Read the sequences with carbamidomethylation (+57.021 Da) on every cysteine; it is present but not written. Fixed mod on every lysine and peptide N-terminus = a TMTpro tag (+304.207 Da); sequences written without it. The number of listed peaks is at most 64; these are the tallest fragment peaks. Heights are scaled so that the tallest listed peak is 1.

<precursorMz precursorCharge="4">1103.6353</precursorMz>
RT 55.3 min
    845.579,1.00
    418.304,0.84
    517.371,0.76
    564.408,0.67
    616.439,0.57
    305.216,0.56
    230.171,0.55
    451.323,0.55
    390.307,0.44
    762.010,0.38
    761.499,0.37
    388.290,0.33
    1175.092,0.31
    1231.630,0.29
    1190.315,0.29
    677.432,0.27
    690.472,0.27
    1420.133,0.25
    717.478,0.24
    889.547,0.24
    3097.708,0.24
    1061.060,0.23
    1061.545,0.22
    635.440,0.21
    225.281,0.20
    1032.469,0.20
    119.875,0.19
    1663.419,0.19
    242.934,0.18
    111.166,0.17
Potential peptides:
#1 IVVTGNNEDISFSRPADLDLIQSTPFKPLALK, 90%
Mods: only the fixed ones | Elemental formula: C182[13C]21H331N43[15N]6O58 | Calculated mass: 4410.4984 Da | Matched intensity: 58% | Cleavages seen: 9 of 31 | Source protein: Mitochondrial fission factor (Mff, Q6PCP5)
Annotation: 845.579: y5; 418.304: b1; 517.371: b2; 564.408: y2; 616.439: b3; 305.216: intact tag; 451.323: y1; 390.307: a1; 761.499: y8++; 677.432: int PFK; 717.478: b4; 635.440: y3

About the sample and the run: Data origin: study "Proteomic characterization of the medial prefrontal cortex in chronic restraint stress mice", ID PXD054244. This sample is of Mus musculus origin. The sample: material: medial prefrontal cortex. Enzyme: trypsin. Instrument for these spectra: Orbitrap Fusion Lumos.